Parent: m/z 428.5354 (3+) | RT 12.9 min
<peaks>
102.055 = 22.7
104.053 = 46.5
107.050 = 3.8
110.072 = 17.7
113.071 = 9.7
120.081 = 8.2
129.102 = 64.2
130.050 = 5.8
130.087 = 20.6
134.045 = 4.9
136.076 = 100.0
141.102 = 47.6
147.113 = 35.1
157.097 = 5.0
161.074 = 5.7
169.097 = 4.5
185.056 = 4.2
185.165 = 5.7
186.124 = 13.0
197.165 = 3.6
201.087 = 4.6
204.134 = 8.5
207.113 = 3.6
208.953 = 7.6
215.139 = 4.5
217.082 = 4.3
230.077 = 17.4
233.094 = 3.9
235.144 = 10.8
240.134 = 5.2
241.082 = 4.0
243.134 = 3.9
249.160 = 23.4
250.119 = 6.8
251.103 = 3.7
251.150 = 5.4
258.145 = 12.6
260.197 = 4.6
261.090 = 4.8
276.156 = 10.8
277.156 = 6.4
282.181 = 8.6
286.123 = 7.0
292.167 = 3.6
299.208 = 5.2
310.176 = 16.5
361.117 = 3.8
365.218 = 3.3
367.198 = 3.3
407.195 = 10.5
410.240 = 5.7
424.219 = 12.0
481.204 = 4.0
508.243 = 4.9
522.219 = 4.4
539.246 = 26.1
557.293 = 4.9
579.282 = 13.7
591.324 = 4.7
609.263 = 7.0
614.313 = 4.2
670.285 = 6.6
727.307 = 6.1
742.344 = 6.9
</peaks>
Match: (cam)-KLEEGMDNYK (prob. 75%); K(cam)LEEGMDNYK (prob. 15%)
Taxon: Mus musculus | Measured neutral mass: 1282.584 Da
Labelled peaks under the best match: 136.08 imm Y | 129.10 y1-18 | 141.10 b2-18(2+) | 104.05 imm M | 147.11 y1 | 539.25 y4 | 102.06 imm E | 130.09 y1-17 | 230.08 internal DN | 310.18 y2 | 186.12 b1 | 424.22 y3 | 407.20 y3-17 | 282.18 b2-17 | 286.12 y7(3+) | 670.29 y5 | 727.31 y6 | 410.24 b3-18 | 299.21 b2 | 557.29 b4 | 215.14 internal LE-28 | 522.22 y4-17 | 614.31 b5 | 243.13 internal LE | 361.12 internal MDN | 292.17 y2-18

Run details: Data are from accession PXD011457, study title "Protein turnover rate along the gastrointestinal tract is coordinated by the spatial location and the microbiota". Derived from Mus musculus. Sample conditions: fraction: SAX fraction pH 3. The proteins had been digested by trypsin. Fragment ions were generated by HCD.